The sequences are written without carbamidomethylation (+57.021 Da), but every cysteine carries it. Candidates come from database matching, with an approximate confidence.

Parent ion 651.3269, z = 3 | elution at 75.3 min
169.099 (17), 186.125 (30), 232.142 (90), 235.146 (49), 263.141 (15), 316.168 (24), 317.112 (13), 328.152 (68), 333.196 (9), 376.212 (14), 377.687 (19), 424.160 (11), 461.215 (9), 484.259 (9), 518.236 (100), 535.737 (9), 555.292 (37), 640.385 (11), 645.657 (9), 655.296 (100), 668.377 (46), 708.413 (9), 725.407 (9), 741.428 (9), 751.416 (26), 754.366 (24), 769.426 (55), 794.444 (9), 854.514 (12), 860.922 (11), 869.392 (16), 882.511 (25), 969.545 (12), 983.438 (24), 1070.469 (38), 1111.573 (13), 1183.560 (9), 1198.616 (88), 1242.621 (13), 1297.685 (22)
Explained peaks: y2 +GR 232.14, y4 +ND 461.22, y5 +G 518.24, y6 +H 655.30, y6++ 328.15, y7 +V 754.37, y7++ 377.69, y8 +D 869.39, y9 +N 983.44, y10 +S 1070.47, y10++ 535.74, y11 +L 1183.56, b4 484.26, b5 +A 555.29, b6 +L 668.38, b7 +T 769.43, b8 +L 882.51, b9 +S 969.55, b11 +ND 1198.62, b12 +V 1297.69, b16++ 860.92, b7-H2O 751.42, b7-H2O++ 376.21, a6 640.39, a7 741.43, a8 854.51, prec-NH3+++ 645.66, int SND 317.11, int HGND 424.16
Top hit: [Acetyl]-RDGLALTLSNDVHGNDGR, probability 50%; alternatively another sequence or form, probability 50%
Measured neutral mass: 1950.959 Da

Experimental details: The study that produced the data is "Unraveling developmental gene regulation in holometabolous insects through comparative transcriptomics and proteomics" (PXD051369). Organism: Bombyx mori. Recorded for this sample: material: whole animal; time: egg, freshly laid (white); stage: egg. Digestion enzyme: trypsin. The mass spectrometer used was Orbitrap Exploris 480, with HCD as the fragmentation method.